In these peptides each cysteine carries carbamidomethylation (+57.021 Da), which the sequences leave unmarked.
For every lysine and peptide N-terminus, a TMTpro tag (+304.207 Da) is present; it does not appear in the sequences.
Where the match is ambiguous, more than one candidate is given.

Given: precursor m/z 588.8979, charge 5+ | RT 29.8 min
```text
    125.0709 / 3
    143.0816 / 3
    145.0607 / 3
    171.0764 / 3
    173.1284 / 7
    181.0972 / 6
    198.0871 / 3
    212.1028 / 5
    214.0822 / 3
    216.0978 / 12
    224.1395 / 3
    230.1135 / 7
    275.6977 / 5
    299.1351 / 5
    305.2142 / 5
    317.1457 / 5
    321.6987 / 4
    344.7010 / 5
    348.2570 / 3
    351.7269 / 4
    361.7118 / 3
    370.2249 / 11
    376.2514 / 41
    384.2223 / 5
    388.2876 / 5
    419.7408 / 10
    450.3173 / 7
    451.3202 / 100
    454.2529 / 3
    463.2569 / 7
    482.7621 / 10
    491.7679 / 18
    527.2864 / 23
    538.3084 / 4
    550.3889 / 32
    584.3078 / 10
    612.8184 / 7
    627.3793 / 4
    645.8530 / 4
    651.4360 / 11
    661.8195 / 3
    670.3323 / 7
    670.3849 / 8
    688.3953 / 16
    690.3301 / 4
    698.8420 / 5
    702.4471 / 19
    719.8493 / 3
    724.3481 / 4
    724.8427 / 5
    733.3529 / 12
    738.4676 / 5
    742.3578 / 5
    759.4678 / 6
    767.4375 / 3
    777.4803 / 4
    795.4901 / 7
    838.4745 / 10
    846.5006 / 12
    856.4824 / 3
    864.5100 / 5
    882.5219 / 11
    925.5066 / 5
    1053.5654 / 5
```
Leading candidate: unassigned
Precursor neutral mass: 2939.453 Da

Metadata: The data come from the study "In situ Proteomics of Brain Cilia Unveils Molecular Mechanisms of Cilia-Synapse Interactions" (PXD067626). Origin (species): Mus musculus. Conditions of this sample: extract: streptavidin-enriched biotinylated proteins; fraction: fraction 5. Proteolytic enzyme: trypsin. Spectra were acquired by HCD fragmentation.